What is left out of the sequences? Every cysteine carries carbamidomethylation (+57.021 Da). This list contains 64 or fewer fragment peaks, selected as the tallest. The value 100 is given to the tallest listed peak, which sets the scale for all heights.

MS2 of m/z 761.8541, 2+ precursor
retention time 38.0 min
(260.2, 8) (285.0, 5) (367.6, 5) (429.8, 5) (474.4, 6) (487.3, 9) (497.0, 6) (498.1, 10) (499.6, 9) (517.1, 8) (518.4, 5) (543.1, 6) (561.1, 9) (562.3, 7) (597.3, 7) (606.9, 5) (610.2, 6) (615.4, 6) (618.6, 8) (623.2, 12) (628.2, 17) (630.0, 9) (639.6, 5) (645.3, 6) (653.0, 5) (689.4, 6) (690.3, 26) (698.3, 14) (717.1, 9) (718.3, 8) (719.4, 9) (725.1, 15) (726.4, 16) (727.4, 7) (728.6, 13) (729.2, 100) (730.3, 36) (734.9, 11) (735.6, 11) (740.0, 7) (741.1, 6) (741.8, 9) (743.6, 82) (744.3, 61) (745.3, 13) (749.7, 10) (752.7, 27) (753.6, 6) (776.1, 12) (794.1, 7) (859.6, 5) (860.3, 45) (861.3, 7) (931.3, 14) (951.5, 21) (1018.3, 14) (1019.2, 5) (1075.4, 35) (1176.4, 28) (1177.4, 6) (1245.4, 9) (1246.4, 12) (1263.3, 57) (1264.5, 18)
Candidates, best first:
* MQSTGSAMPASSSFK[Label:13C(6)] (very high)
Modified residues: a heavy SILAC label on K15
Chemical formula: C56[13C]6H101N17O23S2
Monoisotopic mass: 1521.6899 Da
Error: +2.5 ppm
Matched intensity: 47%
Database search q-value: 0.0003
Taxon: Mus musculus
Order not shown by the fragments: M1-Q2, P9-A10, S11-K15
Peak annotations:
(260.2, 8) [?] (285.0, 5) [?] (367.6, 5) [?] (429.8, 5) [?] (474.4, 6) [?] (487.3, 9) [?] (497.0, 6) [?] (498.1, 10) [?] (499.6, 9) [?] (517.1, 8) [?] (518.4, 5) [?] (543.1, 6) [y5-H2O] (561.1, 9) [y5] (562.3, 7) [?] (597.3, 7) [?] (606.9, 5) [?] (610.2, 6) [?] (615.4, 6) [?] (618.6, 8) [?] (623.2, 12) [y13-H2O^2] (628.2, 17) [?] (630.0, 9) [?] (639.6, 5) [?] (645.3, 6) [?] (653.0, 5) [?] (689.4, 6) [?] (690.3, 26) [?] (698.3, 14) [?] (717.1, 9) [?] (718.3, 8) [?] (719.4, 9) [?] (725.1, 15) [?] (726.4, 16) [?] (727.4, 7) [?] (728.6, 13) [?] (729.2, 100) [y7] (730.3, 36) [y7+i] (734.9, 11) [?] (735.6, 11) [?] (740.0, 7) [?] (741.1, 6) [?] (741.8, 9) [?] (743.6, 82) [?] (744.3, 61) [?] (745.3, 13) [?] (749.7, 10) [?] (752.7, 27) [parent-H2O^2] (753.6, 6) [?] (776.1, 12) [b8-H2O] (794.1, 7) [b8] (859.6, 5) [?] (860.3, 45) [y8] (861.3, 7) [y8+i] (931.3, 14) [y9] (951.5, 21) [?] (1018.3, 14) [y10] (1019.2, 5) [y10+i] (1075.4, 35) [y11] (1176.4, 28) [y12] (1177.4, 6) [y12+i] (1245.4, 9) [y13-H2O] (1246.4, 12) [y13-NH3] (1263.3, 57) [y13] (1264.5, 18) [y13+i]

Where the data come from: Species of origin: Mus musculus. Sample conditions: strain: TtT/GF; material: cultured cells; silac mix: vehicle (light) and SB431542 TGFβ receptor I inhibitor (heavy); fraction: fraction 20. The protease used was trypsin. Data were collected on LTQ Orbitrap. Fragment m/z values are accurate only to about 0.5.